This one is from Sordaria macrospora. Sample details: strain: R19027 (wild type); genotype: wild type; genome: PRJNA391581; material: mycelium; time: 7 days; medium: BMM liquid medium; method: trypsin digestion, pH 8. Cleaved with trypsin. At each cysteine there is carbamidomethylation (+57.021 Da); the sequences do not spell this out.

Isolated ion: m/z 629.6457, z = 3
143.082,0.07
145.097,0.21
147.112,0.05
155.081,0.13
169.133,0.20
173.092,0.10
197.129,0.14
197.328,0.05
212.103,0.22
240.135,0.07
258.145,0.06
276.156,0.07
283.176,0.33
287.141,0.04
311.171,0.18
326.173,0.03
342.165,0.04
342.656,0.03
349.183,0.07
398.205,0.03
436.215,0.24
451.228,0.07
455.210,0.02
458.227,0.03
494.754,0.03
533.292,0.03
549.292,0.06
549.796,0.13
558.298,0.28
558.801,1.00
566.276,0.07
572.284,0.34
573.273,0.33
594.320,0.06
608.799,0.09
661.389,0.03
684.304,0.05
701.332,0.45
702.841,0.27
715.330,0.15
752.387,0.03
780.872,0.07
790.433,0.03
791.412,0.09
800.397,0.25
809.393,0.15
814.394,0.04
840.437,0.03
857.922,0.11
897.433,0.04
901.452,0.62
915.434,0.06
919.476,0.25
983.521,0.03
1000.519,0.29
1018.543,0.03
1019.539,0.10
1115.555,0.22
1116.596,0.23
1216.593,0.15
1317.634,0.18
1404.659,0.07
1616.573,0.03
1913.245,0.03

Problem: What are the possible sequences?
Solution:
1. TAPGGVSTTN[+0.9840]VTVQHSSSR - 0.99

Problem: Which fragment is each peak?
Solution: 349.183: y3 +SSR; 436.215: y4 +S; 573.273: y5 +H; 287.141: y5^2; 701.332: y6 +Q; 800.397: y7 +V; 901.452: y8 +T; 451.228: y8^2; 1000.519: y9 +V; 1115.555: y10 +N[+0.9840]; 1216.593: y11 +T; 608.799: y11^2; 1317.634: y12 +T; 1404.659: y13 +S; 702.841: y13^2; 809.393: y16^2 +GGV; 857.922: y17^2 +P; 572.284: y17^3; 173.092: b2 +TA; 684.304: y6-17; 342.165: y6-18^2; 342.656: y6-17^2; 155.081: b2-18; 145.097: a2; 212.103: int. PGG; 311.171: int. PGGV; 398.205: int. PGGVS